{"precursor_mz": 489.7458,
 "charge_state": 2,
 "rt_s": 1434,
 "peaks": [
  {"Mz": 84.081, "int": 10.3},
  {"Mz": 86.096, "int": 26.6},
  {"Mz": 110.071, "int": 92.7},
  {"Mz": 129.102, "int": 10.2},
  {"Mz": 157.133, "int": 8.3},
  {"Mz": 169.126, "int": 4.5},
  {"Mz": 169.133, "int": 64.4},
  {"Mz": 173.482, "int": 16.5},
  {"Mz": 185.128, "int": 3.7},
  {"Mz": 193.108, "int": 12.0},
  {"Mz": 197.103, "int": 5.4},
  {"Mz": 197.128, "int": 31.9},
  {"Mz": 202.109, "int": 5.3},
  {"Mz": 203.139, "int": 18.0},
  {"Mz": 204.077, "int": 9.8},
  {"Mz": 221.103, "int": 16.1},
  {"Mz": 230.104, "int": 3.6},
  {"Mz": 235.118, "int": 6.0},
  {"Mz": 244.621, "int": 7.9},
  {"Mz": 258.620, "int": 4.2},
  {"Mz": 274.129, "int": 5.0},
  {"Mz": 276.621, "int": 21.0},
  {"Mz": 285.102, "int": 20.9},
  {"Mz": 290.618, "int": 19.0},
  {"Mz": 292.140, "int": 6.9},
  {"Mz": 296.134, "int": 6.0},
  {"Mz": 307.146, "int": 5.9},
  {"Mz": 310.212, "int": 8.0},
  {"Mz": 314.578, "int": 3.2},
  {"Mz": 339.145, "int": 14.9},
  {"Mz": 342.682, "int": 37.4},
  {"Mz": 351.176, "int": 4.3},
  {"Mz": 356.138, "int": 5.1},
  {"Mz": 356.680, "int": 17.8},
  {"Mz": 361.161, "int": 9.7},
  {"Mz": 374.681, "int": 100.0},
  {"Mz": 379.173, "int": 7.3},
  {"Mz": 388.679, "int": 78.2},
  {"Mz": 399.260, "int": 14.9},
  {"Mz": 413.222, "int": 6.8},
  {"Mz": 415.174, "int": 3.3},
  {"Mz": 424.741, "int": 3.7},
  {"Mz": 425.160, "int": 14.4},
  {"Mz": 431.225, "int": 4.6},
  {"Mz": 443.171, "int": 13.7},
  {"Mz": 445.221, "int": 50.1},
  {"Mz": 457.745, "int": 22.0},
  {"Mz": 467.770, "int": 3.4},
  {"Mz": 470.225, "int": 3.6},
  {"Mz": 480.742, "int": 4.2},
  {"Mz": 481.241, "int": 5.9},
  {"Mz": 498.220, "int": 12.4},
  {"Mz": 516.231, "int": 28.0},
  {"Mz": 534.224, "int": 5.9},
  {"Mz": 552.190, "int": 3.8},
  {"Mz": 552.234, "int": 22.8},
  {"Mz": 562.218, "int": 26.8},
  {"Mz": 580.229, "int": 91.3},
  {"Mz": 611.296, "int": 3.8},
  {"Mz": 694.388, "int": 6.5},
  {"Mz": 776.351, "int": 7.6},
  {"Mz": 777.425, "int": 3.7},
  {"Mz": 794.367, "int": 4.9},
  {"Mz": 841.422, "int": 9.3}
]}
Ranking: {"HM(+15.99)ASHPVLA": 0.99}
Modifications: oxidation on M2 | From protein: Sorting nexin-18 (SNX18, Q96RF0) | Protein positions: 362-370 | Species: Homo sapiens | Order not shown by the fragments: none
What each peak is:
86.096,imm. L/I
110.071,imm. H
169.133,internal PV-CO
185.128,y2-H2O
197.128,internal PV
203.139,y2
221.103,b2-CH4SO
235.118,internal HP
285.102,b2
290.618,b5^2
292.140,b3-CH4SO
296.134,internal ASH
310.212,internal PVL
339.145,b6^2
356.138,b3
379.173,b4-CH4SO
388.679,b7^2
399.260,y4
415.174,a4
425.160,b4-H2O
443.171,b4
445.221,b8^2
457.745,precursor-CH4SO^2
480.742,precursor-H2O^2
516.231,b5-CH4SO
552.234,a5
562.218,b5-H2O
580.229,b5
694.388,y7
776.351,b7
777.425,y8-CH4SO
841.422,y8

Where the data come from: The biological material was derived from Homo sapiens. Recorded for this sample: run type: fraction series; strain: SK-N-MC expressing HLA-A*02:01; material: cells; health: Ewing sarcoma; treatment: interferon gamma; dose: 100 IU/mL; time: 24 h; extract: HLA class I peptides (bb7.2 immunoprecipitation); fraction: 3. The analysis was done without digesting the sample with a protease. The instrument in this experiment was Orbitrap Fusion; ions were fragmented by HCD.